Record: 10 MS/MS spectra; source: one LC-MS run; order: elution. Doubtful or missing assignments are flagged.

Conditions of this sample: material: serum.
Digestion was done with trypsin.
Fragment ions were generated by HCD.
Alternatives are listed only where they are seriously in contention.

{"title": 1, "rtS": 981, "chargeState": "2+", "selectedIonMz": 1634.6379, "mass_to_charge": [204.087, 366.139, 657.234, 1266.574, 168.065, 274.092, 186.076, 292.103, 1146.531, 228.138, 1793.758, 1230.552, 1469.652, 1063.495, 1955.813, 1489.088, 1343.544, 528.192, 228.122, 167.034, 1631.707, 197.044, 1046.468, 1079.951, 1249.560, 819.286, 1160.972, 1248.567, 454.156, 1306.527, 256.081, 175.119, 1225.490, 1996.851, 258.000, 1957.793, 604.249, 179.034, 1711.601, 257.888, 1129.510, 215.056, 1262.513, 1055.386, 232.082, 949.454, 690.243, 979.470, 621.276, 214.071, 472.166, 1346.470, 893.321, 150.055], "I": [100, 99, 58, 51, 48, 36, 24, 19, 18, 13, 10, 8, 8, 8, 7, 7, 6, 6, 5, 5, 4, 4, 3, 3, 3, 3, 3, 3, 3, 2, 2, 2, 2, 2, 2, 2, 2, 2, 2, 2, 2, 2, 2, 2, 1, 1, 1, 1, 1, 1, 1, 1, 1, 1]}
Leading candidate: N(+2204.77)GTAVC(+57.02)ATNR (very likely)
Formula: C124H206N22O77S
Calculated monoisotopic mass: 3267.2601 Da
What each peak is:
175.119 → y1
621.276 → y5
949.454 → y9
604.249 → y5-NH3
168.065 → oxonium HexNAc-2H2O
186.076 → oxonium HexNAc-H2O
204.087 → oxonium HexNAc
274.092 → oxonium NeuAc-H2O
292.103 → oxonium NeuAc
366.139 → oxonium HexHexNAc
528.192 → oxonium Hex2HexNAc
657.234 → oxonium HexHexNAcNeuAc
1063.495 → Y0
1266.574 → Y1
1469.652 → Y2
1631.707 → Y3
1793.758 → Y4
1955.813 → Y5

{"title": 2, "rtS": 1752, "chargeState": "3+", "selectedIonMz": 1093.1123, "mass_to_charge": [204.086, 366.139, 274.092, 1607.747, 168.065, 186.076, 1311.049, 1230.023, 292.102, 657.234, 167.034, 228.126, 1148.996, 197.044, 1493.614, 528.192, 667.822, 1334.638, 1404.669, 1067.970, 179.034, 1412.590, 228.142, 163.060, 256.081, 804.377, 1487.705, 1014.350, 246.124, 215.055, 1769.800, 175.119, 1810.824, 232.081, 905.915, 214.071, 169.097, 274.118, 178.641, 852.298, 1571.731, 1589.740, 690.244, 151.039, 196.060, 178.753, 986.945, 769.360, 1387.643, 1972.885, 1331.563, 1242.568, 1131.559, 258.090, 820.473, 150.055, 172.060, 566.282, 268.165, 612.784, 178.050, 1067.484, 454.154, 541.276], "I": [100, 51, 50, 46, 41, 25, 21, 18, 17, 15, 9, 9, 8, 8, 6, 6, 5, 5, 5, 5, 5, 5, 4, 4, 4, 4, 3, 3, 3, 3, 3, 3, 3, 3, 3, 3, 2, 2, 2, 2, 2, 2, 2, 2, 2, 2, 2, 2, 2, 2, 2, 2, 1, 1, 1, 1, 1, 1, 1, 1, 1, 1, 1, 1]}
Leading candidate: SWPAVGN(+1872.65)C(+57.02)SSALR (very likely)
Formula: C130H209N23O72S
Calculated monoisotopic mass: 3276.3121 Da
What each peak is:
175.119 → y1
1131.559 → y11
566.282 → y11++
274.118 → b2
541.276 → b5
246.124 → a2
168.065 → oxonium HexNAc-2H2O
186.076 → oxonium HexNAc-H2O
204.086 → oxonium HexNAc
274.092 → oxonium NeuAc-H2O
292.102 → oxonium NeuAc
366.139 → oxonium HexHexNAc
528.192 → oxonium Hex2HexNAc
657.234 → oxonium HexHexNAcNeuAc
804.377 → Y1++
905.915 → Y2++
986.945 → Y3++
1067.970 → Y4++
1148.996 → Y5++
1404.669 → Y0
1607.747 → Y1
1810.824 → Y2
1972.885 → Y3
169.097 → int. PA
268.165 → int. PAV

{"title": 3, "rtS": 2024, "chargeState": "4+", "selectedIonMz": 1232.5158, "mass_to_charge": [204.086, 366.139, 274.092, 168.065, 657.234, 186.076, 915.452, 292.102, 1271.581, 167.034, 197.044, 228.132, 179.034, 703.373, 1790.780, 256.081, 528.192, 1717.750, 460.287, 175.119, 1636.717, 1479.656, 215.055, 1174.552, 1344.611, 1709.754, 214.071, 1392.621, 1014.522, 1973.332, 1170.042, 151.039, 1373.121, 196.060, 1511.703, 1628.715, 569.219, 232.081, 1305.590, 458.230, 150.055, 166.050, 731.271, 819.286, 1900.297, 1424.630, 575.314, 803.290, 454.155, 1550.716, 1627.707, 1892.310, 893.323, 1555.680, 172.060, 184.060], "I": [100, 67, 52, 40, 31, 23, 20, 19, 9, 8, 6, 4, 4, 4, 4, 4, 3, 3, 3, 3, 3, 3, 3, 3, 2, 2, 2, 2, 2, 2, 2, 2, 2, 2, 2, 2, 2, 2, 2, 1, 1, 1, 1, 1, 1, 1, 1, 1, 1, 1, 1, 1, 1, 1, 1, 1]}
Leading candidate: GLTFQQNASSMC(+57.02)VPDQDTAIR with an N-glycan of about 2588 Da, composition not settled (very likely)
What each peak is:
175.119 → y1
460.287 → y4
575.314 → y5
703.373 → y6
915.452 → y8
458.230 → y8++
1014.522 → y9
1174.552 → y10
1305.590 → y11
1392.621 → y12
1479.656 → y13
1424.630 → b13
1636.717 → b15
168.065 → oxonium HexNAc-2H2O
186.076 → oxonium HexNAc-H2O
204.086 → oxonium HexNAc
366.139 → oxonium HexHexNAc
528.192 → oxonium Hex2HexNAc
1170.042 → Y0++
1271.581 → Y1++
1344.611 → Y1+Fuc++
1373.121 → Y2++

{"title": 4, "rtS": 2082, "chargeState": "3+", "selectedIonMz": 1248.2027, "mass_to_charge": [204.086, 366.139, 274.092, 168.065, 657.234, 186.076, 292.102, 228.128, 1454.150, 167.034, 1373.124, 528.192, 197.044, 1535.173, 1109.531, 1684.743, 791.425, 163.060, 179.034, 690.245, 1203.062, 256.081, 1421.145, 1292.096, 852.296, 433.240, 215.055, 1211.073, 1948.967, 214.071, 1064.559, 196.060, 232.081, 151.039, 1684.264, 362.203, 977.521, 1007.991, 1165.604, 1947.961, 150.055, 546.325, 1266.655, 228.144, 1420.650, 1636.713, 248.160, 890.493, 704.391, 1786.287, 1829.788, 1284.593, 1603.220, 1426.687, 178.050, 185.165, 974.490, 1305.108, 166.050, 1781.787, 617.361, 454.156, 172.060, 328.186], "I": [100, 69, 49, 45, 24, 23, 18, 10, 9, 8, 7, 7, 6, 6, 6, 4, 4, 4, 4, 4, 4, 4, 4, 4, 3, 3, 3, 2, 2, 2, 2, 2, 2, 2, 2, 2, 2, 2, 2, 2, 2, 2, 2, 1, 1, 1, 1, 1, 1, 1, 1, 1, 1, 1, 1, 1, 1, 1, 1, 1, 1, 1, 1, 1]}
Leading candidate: VIDFNC(+57.02)TTSSVSSALANTK, glycosylated (about 1728 Da of glycan, composition uncertain) (very likely)
What each peak is:
248.160 → y2
362.203 → y3
433.240 → y4
546.325 → y5
617.361 → y6
704.391 → y7
791.425 → y8
890.493 → y9
977.521 → y10
1064.559 → y11
1165.604 → y12
1266.655 → y13
1426.687 → y14
328.186 → b3
185.165 → a2
168.065 → oxonium HexNAc-2H2O
186.076 → oxonium HexNAc-H2O
204.086 → oxonium HexNAc
366.139 → oxonium HexHexNAc
528.192 → oxonium Hex2HexNAc
1007.991 → Y0++
1109.531 → Y1++
1211.073 → Y2++
1292.096 → Y3++
1373.124 → Y4++
1454.150 → Y5++

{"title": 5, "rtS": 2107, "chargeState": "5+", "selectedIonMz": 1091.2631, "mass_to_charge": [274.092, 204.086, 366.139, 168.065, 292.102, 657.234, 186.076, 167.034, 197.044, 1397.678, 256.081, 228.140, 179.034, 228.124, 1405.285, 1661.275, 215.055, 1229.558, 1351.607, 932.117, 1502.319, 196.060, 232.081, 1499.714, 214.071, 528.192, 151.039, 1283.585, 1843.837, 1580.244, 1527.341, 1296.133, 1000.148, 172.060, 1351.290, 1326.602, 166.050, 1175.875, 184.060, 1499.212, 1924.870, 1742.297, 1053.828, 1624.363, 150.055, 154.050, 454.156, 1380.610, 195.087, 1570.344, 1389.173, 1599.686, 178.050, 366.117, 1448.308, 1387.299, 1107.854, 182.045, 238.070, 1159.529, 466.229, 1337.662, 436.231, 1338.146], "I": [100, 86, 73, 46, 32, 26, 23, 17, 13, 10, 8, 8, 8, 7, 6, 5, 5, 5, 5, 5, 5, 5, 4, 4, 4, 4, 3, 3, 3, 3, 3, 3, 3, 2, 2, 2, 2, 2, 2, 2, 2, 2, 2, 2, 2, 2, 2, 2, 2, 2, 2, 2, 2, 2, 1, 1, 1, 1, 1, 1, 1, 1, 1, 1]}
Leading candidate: not identified

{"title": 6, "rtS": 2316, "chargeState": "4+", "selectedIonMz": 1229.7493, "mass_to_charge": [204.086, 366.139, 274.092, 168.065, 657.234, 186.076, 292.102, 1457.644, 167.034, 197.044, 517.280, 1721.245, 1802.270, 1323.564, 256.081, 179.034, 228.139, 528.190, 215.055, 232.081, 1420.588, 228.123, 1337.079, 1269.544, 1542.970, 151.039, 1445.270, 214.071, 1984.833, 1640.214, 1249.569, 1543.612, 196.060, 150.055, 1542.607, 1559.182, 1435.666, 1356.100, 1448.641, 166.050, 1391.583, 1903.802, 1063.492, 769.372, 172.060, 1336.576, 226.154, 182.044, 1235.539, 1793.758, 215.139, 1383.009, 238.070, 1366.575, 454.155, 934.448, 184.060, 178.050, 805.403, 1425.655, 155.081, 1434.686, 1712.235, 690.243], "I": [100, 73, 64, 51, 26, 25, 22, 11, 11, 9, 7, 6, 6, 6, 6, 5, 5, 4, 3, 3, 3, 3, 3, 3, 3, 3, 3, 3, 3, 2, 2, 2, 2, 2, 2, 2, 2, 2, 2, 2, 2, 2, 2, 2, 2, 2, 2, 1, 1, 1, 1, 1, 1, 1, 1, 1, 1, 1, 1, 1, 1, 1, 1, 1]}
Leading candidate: ELPGVC(+57.02)N(+2204.77)ETMM(+15.99)ALWEEC(+57.02)KPC(+57.02)LK (very likely)
Formula: C198H319N35O98S5
Calculated monoisotopic mass: 4914.9658 Da
What each peak is:
517.280 → y4
805.403 → y6
934.448 → y7
1063.492 → y8
1249.569 → y9
215.139 → a2
168.065 → oxonium HexNAc-2H2O
186.076 → oxonium HexNAc-H2O
204.086 → oxonium HexNAc
274.092 → oxonium NeuAc-H2O
292.102 → oxonium NeuAc
366.139 → oxonium HexHexNAc
528.190 → oxonium Hex2HexNAc
657.234 → oxonium HexHexNAcNeuAc
1356.100 → Y0++
1457.644 → Y1++
1559.182 → Y2++
1640.214 → Y3++
1721.245 → Y4++
1802.270 → Y5++
155.081 → int. PG
226.154 → int. KP

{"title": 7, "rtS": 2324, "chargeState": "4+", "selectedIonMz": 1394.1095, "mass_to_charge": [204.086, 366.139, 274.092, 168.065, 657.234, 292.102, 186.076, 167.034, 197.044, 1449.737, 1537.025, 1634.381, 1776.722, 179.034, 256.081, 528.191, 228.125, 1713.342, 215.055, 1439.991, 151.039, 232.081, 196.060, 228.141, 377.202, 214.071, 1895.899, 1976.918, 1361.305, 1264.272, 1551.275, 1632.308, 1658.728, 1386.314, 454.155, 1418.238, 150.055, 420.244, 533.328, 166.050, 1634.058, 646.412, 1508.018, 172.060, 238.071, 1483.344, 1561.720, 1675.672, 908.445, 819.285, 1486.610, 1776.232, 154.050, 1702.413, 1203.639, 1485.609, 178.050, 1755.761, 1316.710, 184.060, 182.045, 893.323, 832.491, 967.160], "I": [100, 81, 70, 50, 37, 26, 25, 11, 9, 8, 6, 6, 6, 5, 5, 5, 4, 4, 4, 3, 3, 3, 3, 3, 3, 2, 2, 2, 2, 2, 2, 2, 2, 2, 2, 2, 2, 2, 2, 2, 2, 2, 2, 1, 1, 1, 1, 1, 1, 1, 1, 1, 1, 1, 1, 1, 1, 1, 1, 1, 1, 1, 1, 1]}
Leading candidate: M(+15.99)VSHHNLTTGATLINEQWLLTTAK plus an N-glycan near 2878 Da; its composition is open (very likely)
What each peak is:
420.244 → y4
533.328 → y5
646.412 → y6
832.491 → y7
1203.639 → y10
1316.710 → y11
168.065 → oxonium HexNAc-2H2O
186.076 → oxonium HexNAc-H2O
204.086 → oxonium HexNAc
274.092 → oxonium NeuAc-H2O
292.102 → oxonium NeuAc
366.139 → oxonium HexHexNAc
528.191 → oxonium Hex2HexNAc
657.234 → oxonium HexHexNAcNeuAc
1449.737 → Y1++
1551.275 → Y2++
1632.308 → Y3++

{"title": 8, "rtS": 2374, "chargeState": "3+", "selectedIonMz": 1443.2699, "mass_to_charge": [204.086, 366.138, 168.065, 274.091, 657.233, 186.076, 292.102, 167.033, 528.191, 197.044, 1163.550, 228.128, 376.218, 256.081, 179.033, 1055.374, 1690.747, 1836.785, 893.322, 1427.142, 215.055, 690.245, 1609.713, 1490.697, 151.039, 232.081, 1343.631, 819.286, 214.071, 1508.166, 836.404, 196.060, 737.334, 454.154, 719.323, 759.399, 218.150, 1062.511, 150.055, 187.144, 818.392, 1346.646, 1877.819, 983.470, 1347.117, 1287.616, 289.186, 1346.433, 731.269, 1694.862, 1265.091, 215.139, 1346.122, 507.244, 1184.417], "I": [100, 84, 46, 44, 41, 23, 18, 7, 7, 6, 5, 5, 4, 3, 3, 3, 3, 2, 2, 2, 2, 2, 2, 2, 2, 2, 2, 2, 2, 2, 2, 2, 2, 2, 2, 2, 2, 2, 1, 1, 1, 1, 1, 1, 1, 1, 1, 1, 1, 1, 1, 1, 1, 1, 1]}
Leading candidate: TLYETEVFSTDFSN(+2204.77)ISAAK (very likely)
Formula: C179H279N27O95
Calculated monoisotopic mass: 4326.7831 Da
What each peak is:
218.150 → y2
289.186 → y3
376.218 → y4
1287.616 → y12
215.139 → b2
507.244 → b4
737.334 → b6
836.404 → b7
983.470 → b8
719.323 → b6-H2O
818.392 → b7-H2O
187.144 → a2
168.065 → oxonium HexNAc-2H2O
186.076 → oxonium HexNAc-H2O
204.086 → oxonium HexNAc
274.091 → oxonium NeuAc-H2O
292.102 → oxonium NeuAc
366.138 → oxonium HexHexNAc
528.191 → oxonium Hex2HexNAc
657.233 → oxonium HexHexNAcNeuAc
1163.550 → Y1++
1265.091 → Y2++
1346.122 → Y3++
1427.142 → Y4++
1508.166 → Y5++

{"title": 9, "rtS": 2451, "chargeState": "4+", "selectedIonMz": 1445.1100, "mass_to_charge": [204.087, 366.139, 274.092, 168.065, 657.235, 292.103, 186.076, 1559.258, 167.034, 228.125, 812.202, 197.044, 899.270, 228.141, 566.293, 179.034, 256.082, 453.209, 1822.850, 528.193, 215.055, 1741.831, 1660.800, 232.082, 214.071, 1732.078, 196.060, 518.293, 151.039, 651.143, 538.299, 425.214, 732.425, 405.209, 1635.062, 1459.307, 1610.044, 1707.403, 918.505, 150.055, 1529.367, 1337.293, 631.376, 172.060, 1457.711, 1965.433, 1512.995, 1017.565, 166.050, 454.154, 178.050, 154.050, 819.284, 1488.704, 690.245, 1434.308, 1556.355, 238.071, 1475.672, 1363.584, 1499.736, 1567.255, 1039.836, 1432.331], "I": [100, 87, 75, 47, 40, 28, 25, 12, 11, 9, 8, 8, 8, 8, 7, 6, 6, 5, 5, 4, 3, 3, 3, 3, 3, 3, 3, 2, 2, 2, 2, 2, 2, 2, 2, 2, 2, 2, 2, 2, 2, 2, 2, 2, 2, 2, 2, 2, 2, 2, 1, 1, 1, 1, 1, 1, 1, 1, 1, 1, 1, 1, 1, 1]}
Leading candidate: none found

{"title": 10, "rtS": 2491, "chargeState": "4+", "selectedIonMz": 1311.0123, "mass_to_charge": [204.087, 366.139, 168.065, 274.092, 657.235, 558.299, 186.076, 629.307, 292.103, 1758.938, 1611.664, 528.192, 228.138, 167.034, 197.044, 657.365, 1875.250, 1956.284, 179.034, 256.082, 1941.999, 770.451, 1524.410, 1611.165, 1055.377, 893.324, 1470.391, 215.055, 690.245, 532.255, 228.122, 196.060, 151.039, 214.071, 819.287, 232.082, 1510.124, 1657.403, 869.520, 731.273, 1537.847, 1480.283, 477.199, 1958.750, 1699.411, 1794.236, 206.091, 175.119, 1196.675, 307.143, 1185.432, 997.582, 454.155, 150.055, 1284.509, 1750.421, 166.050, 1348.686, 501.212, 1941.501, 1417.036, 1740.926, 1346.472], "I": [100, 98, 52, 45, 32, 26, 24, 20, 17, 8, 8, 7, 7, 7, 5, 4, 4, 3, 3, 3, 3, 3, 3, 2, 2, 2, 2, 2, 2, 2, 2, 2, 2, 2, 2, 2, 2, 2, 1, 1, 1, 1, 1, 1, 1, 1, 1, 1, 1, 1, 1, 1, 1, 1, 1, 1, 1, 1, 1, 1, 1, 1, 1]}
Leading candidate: no confident match